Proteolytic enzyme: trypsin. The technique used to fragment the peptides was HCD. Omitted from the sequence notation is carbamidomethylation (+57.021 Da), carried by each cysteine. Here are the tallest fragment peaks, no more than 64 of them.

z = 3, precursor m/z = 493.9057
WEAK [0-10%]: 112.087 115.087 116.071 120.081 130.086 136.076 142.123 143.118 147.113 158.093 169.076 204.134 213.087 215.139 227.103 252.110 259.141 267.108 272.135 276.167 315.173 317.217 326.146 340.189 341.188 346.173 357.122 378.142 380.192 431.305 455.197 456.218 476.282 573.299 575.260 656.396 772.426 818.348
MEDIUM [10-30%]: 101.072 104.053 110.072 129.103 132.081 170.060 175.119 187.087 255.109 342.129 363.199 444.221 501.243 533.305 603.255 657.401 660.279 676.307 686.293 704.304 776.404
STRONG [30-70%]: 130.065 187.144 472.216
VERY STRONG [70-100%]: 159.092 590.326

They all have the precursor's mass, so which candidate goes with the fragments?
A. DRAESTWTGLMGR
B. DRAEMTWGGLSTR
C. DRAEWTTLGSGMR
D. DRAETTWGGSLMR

Best fit: B
b and y ions with a match: 3 for A, 11 for B, 3 for C and 3 for D.

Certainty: 99%
Explained peaks:
| m/z | ion |
|---|---|
| 175.119 | y1+ |
| 276.167 | y2+ |
| 363.199 | y3+ |
| 476.282 | y4+ |
| 533.305 | y5+ |
| 590.326 | y6+ |
| 776.404 | y7+ |
| 272.135 | b2+ |
| 472.216 | b4+ |
| 603.255 | b5+ |
| 704.304 | b6+ |
| 158.093 | y1-NH3+ |
| 259.141 | y2-NH3+ |
| 346.173 | y3-NH3+ |
| 573.299 | y6-NH3+ |
| 380.192 | y7-NH3++ |
| 255.109 | b2-NH3+ |
| 326.146 | b3-NH3+ |
| 686.293 | b6-H2O+ |
| 444.221 | a4+ |
| 575.260 | a5+ |
| 676.307 | a6+ |
| 104.053 | immonium M |
| 112.087 | immonium R-NH3 |
| 159.092 | immonium W |